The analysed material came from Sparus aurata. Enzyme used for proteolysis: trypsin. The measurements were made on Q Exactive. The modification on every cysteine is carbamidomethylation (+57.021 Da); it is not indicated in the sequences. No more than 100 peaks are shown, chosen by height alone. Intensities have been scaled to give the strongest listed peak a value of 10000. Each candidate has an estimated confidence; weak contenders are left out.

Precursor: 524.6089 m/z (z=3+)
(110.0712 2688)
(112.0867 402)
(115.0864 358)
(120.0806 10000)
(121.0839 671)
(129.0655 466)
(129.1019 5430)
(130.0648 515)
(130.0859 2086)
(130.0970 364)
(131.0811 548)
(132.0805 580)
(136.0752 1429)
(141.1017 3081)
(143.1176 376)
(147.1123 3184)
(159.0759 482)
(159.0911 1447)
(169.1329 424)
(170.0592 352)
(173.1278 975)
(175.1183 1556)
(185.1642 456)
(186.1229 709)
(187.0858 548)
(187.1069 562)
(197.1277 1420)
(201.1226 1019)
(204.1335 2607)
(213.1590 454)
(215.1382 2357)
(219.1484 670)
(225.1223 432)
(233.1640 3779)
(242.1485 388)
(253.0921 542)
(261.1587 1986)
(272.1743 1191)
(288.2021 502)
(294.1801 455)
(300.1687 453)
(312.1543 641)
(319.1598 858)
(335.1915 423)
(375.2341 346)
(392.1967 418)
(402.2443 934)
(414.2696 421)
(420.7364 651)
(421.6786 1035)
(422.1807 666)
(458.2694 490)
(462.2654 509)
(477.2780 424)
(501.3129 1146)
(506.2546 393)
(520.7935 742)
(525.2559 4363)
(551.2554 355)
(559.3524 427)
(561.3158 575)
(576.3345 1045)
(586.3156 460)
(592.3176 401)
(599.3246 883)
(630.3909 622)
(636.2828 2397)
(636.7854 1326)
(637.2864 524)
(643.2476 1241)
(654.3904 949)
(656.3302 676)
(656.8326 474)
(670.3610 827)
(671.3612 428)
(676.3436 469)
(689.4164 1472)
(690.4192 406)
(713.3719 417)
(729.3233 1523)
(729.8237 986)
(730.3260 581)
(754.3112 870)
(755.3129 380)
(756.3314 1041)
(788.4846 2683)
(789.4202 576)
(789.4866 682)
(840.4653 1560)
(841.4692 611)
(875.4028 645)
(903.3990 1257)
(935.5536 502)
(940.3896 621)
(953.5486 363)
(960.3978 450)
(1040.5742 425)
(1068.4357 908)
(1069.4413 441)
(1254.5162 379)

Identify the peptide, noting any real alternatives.
EISAMSLGLAHSLSR [90%]

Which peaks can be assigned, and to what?
- 110.0712: imm. H
- 112.0867: imm. R-NH3
- 175.1183: y1
- 215.1382: a2
- 225.1223: b2-H2O
- 300.1687: y5²⁺
- 312.1543: b3-H2O
- 375.2341: y3
- 420.7364: y8²⁺
- 462.2654: y4
- 477.2780: y9²⁺
- 520.7935: y10²⁺
- 586.3156: y11²⁺
- 599.3246: y5
- 670.3610: y6
- 671.3612: y6 M+1
- 713.3719: y14-NH3²⁺
- 840.4653: y8
- 841.4692: y8 M+1
- 953.5486: y9
- 1040.5742: y10

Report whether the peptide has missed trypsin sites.
Zero.